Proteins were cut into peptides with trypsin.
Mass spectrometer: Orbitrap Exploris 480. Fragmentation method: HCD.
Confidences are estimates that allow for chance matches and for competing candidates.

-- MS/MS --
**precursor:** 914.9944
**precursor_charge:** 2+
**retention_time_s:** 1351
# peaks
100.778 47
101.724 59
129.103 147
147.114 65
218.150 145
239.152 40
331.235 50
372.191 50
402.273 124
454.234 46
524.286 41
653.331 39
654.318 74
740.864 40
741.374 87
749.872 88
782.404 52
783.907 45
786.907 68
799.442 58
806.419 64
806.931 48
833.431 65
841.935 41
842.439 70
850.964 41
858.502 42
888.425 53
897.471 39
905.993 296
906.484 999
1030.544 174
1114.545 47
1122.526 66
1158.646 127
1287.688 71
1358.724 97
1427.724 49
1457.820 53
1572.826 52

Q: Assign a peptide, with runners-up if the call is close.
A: QKDVAEKGDEVLDAIAK (confident)

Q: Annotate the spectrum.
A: y1-H2O at 129.10, y1 at 147.11, y2 at 218.15, b2-H2O at 239.15, y3 at 331.24, b3 at 372.19, y4 at 402.27, b4-NH3 at 454.23, b5-H2O at 524.29, b6-H2O at 653.33, b6-NH3 at 654.32, b14-H2O(2+) at 740.86, b14-NH3(2+) at 741.37, b14(2+) at 749.87, b7-NH3 at 782.40, y15(2+) at 786.91, b7 at 799.44, b15(2+) at 806.42, b16-NH3(2+) at 833.43, b16(2+) at 841.94, y16-NH3(2+) at 842.44, y16(2+) at 850.96, y8 at 858.50, prec-H2O(2+) at 905.99, prec-NH3(2+) at 906.48, y10 at 1030.54, y11 at 1158.65, y12 at 1287.69, y13 at 1358.72, b13 at 1427.72, y14 at 1457.82, y15 at 1572.83